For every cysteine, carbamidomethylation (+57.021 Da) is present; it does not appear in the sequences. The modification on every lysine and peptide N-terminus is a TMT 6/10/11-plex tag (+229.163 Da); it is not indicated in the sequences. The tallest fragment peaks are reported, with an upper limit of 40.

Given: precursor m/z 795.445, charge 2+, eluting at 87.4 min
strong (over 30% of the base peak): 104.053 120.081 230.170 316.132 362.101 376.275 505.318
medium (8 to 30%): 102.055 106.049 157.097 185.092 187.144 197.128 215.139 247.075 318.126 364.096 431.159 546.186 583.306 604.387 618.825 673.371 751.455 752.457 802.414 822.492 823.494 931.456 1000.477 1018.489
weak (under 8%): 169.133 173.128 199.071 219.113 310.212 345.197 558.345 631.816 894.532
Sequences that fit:
#1 GLGTDEESILTLL, probability 0.80
Measured neutral mass: 1588.875 Da
What each peak is: immonium E at 102.055, whole tag at 230.170, b4 at 558.345, b5 at 673.371, b6 at 802.414, b7 at 931.456, b8-H2O at 1000.477, b8 at 1018.489

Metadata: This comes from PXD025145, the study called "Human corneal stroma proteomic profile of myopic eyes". The sample was prepared from Homo sapiens. Sample details: run type: fraction series; material: corneal stroma tissue (surgical lenticule); clinical group: myopia; tmt channels: low myopia (3 pools) and high myopia (3 pools); fraction: fraction 5. Proteins were cut into peptides with trypsin. The measurements used Q Exactive as the mass spectrometer and HCD for fragmentation.